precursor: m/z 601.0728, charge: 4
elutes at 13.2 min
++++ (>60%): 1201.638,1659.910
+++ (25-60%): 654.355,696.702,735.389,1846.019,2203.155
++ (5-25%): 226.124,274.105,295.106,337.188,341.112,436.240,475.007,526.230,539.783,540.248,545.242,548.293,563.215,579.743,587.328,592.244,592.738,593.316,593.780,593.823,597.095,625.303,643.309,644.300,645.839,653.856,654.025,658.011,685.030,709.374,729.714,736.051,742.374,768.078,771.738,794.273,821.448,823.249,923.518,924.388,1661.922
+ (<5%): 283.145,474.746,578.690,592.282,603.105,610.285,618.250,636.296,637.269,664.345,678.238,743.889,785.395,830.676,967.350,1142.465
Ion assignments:
923.518 y8
653.856 y13^2
436.240 y13^3
1659.910 y16
1846.019 y18
654.025 y19^3
696.702 y20^3
2203.155 y21
768.078 y22^3
643.309 b6
742.374 b7
548.293 b10^2
821.448 y16-18^2
625.303 b6-18
539.783 b10-17^2
Best candidate: VVDQNSVPQKPGAASSSHLRPAR (90%)
Mods: none | Chemical formula: C101H169N35O33 | Backbone bonds with an ion: 9 of 22 | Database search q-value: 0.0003 | Taxon: Arabidopsis thaliana | Measured neutral mass: 2400.262 Da | Residues the ladder does not order: P8-K10, P11-S15, S16-R23

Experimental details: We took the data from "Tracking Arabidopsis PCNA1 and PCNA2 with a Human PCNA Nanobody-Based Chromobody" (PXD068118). In terms of species, the sample is from Arabidopsis thaliana. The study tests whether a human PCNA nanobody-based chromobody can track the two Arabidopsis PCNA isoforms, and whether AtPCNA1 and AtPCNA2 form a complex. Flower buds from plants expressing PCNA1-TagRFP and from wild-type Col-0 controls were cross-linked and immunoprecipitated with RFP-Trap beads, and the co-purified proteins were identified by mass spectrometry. The sample: material: flower buds; genotype: pPCNA1-PCNA1-TagRFP expressing; treatment: pull-down with RFP-Trap; extract: formaldehyde cross-linked RFP-Trap immunoprecipitate. The digesting enzyme was trypsin. The measurements were made on timsTOF Pro 2.